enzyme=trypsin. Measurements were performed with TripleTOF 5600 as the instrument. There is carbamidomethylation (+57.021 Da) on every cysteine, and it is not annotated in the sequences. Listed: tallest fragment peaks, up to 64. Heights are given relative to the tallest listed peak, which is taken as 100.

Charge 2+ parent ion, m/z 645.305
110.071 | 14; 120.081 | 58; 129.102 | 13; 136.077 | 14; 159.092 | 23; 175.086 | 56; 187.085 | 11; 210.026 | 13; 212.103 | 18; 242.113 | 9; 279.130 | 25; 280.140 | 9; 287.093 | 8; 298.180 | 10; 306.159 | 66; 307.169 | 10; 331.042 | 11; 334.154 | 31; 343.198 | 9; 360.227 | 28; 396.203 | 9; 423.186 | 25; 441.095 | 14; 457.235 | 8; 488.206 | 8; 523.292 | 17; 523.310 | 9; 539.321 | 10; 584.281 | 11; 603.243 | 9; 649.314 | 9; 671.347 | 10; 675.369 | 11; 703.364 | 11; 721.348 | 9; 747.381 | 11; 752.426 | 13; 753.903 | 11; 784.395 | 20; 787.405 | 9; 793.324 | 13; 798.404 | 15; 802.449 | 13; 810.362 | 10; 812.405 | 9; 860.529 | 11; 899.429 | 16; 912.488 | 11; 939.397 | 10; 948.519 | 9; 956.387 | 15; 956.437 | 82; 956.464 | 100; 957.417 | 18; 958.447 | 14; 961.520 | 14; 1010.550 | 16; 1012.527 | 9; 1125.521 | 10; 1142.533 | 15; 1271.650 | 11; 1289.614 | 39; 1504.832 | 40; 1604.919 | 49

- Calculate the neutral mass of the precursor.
  Using (m/z − 1.00728) × 2, the mass is 1288.595 Da.

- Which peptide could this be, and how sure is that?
  FWGDNFYNVK, high, 99%

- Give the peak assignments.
  y8 956.437
a2 306.159
immonium F 120.081
b2 334.154
y3 360.227
immonium W 159.092
y6 784.395
y4 523.292
y7 899.429
y9 1142.533
immonium Y 136.077
y1-H2O 129.102
y9-NH3 1125.521
y3-NH3 343.198

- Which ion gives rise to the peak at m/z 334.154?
  m/z 334.154 = b2; the first 2 residues (FW), charge 1+.

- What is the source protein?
  Elongation factor 2 (MS3_08361, A0A095CBN5), residues 254 to 263; the same sequence is also encoded elsewhere (other genes: 1).

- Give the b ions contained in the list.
  b2.